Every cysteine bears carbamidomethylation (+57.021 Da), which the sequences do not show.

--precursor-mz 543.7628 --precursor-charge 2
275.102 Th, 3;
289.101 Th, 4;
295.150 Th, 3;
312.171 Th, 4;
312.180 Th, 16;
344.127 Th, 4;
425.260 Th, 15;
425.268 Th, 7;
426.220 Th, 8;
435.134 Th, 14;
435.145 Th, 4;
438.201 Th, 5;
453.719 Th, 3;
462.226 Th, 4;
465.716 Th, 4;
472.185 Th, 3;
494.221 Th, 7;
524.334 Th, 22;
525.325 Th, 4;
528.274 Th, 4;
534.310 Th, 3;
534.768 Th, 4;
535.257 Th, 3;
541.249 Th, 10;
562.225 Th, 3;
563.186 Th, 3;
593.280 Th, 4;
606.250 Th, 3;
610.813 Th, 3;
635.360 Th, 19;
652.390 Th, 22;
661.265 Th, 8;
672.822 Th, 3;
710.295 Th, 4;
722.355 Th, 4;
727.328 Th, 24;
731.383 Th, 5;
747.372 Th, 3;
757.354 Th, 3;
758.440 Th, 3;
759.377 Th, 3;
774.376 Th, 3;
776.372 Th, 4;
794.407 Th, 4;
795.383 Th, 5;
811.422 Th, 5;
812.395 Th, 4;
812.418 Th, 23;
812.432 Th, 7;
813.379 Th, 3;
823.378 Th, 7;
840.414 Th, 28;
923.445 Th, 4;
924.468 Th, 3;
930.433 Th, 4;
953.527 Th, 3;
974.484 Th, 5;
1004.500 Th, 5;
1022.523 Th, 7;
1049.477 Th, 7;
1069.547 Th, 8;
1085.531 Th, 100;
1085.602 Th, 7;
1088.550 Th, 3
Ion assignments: 426.220 y3+, 541.249 y4+, 727.328 y5+, 840.414 y6+, 494.221 y7++, 710.295 y5-NH3+, 823.378 y6-NH3+, 923.445 y7-CH4SO+, 462.226 y7-CH4SO++, 535.257 parent-NH3++
Likeliest peptide: VM[+15.9949]IWDHNR 0.98
Molecular formula: C47H71N15O13S | Calculated mass: 1085.5076 Da | Matched intensity: 19% | Cleavages seen: 5 of 7 | Precursor neutral mass: 1085.511 Da

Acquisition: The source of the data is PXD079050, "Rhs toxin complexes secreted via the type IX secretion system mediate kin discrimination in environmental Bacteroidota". Organism: Chryseobacterium nematophagum. The sample: material: culture supernatant (secreted proteins); time: overnight culture; extract: TCA precipitation. The protease here was trypsin. MS used: timsTOF HT.